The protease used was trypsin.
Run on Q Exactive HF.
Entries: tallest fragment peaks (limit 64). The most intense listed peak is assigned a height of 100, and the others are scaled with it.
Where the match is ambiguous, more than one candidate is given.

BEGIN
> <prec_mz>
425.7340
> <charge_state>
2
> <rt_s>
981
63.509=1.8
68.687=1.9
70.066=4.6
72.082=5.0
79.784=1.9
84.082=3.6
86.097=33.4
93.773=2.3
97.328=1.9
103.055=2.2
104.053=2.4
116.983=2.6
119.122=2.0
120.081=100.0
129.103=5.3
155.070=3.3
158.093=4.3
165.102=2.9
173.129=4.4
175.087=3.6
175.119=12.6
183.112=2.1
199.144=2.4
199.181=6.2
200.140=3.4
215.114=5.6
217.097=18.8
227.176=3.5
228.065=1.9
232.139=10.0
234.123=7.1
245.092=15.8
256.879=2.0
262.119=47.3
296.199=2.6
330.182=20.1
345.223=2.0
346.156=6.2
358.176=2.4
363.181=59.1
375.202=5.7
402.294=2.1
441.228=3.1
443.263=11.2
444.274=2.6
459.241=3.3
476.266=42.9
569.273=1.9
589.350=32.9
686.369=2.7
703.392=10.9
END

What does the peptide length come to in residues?
Peptide length = 7 residues.

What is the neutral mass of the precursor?
849.453 Da, found by subtracting 1.00728 from the m/z and multiplying the difference by 2.

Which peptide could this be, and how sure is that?
FNLLMGR, secure

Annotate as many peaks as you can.
m/z 86.097: immonium L/I
m/z 104.053: immonium M
m/z 120.081: immonium F
m/z 158.093: y(1)-NH3+
m/z 175.119: y(1)+
m/z 199.181: int LL-CO
m/z 215.114: y(2)-NH3+
m/z 227.176: int LL
m/z 232.139: y(2)+
m/z 234.123: a(2)+
m/z 245.092: b(2)-NH3+
m/z 262.119: b(2)+
m/z 346.156: y(3)-NH3+
m/z 358.176: b(3)-NH3+
m/z 363.181: y(3)+
m/z 375.202: b(3)+
m/z 459.241: y(4)-NH3+
m/z 476.266: y(4)+
m/z 589.350: y(5)+
m/z 686.369: y(6)-NH3+
m/z 703.392: y(6)+

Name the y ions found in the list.
y1, y2, y3, y4, y5 and y6.

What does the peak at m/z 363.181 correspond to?
mz=363.181; ion=y(3)+; description=the last 3 residues (MGR), charge 1+

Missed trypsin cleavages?
None.

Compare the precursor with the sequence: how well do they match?
The m/z should be 425.7338 in theory, so the error is +0.4 ppm.